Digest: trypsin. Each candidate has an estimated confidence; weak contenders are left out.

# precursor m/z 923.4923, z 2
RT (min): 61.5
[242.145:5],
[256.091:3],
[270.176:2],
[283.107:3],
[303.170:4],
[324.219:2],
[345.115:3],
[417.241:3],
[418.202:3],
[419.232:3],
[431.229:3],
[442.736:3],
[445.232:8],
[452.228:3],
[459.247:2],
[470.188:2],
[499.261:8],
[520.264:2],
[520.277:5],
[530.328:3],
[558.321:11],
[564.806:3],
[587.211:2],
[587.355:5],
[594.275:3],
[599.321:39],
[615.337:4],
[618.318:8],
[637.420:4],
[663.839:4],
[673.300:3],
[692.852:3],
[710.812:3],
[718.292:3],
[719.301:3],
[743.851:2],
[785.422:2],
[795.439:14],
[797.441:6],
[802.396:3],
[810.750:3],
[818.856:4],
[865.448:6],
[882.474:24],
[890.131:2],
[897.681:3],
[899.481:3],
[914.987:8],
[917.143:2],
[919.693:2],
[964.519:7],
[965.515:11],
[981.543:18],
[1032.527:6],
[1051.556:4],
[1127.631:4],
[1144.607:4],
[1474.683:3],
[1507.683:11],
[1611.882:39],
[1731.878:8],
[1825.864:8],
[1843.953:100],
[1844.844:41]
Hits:
1) FSPLLGSYVSPVPAQQR (confidence 99%)
PTMs: none
Theoretical neutral mass: 1844.9785 Da
Precursor mass error: -4.6 ppm
Explained intensity: 36%
Backbone bonds with an ion: 8 of 16
Observed mass: 1844.970 Da
Order taken from the database: F1-S2, P3-L5, G6-S7, P11-V12, P13-A14, Q15-R17
Fragment ions: 431.23: y3+ | 599.32: y5+ | 795.44: y7+ | 882.47: y8+ | 981.54: y9+ | 1144.61: y10+ | 1611.88: y15+ | 558.32: b5+ | 865.45: b8+ | 964.52: b9+ | 1051.56: b10+ | 692.85: y13-NH3++ | 797.44: y15-H2O++ | 530.33: a5+ | 914.99: precursor-NH3++